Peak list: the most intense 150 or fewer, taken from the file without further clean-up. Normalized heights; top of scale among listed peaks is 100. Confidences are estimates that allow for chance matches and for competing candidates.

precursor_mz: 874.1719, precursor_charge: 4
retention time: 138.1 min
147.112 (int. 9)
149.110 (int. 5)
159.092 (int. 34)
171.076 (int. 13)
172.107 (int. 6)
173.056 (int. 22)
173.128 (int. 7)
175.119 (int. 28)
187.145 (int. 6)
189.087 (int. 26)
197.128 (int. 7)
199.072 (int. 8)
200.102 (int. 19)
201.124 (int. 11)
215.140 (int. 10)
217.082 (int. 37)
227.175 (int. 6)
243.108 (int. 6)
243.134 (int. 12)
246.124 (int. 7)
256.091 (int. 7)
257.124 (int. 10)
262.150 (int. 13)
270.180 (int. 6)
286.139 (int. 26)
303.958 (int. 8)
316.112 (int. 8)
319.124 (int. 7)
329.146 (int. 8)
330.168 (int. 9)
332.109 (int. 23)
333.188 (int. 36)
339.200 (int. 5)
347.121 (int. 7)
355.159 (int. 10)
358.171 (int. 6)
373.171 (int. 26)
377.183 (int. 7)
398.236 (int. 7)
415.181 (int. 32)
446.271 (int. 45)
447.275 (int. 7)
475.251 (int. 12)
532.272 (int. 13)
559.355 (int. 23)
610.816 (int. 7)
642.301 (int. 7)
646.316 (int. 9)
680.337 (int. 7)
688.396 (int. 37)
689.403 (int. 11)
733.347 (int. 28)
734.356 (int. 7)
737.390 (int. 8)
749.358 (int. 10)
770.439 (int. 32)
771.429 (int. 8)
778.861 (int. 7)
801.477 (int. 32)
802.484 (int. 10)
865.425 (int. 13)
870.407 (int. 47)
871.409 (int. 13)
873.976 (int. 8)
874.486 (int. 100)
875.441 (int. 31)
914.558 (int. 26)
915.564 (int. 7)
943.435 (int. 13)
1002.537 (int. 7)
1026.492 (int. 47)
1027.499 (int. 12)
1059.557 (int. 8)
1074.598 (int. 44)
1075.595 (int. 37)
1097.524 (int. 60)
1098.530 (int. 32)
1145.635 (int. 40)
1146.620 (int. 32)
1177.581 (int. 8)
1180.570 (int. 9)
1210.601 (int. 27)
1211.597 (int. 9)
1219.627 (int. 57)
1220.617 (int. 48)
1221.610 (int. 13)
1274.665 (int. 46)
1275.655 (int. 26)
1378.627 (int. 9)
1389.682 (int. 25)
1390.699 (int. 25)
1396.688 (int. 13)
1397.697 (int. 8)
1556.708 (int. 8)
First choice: TDDGQITEHAQSLVLDTLC[+57.0215]WLAGVHSNGPGSSK
Chance of being right: 90%
Could also be: nothing close
PTMs: carbamidomethylation on C19
Precursor mass error: +0.2 ppm
Matched intensity: 30%
Bond coverage: 14 of 32
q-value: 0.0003
Measured neutral mass: 3492.658 Da
Peaks accounted for:
147.112 y1
159.092 Imm-W
189.087 a2
199.072 b2-H2O
217.082 b2
329.146 int PGSS
332.109 b3
358.171 y8-H2O 2+
475.251 y5
532.272 y6
646.316 y7
733.347 y8
734.356 y8 isotope
778.861 y15 2+
870.407 y9
871.409 y9 isotope
943.435 y18 2+
1026.492 y11
1027.499 y11 isotope
1097.524 y12
1098.530 y12 isotope
1210.601 y13
1211.597 y13 isotope
1378.627 b13-H2O
1396.688 y14
1397.697 y14 isotope
1556.708 y15

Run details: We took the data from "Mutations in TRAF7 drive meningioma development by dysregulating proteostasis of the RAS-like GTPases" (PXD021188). Species of origin: Homo sapiens. Tryptic digests of meningeal cells; about 3 µg peptides on an Ultimate 3000 RSLCnano with in-house C18 column and 140 min gradient, coupled to a Q Exactive HF; data-dependent top-16 acquisition, positive mode, HCD. Cleaved with trypsin. Data acquired on Q Exactive HF.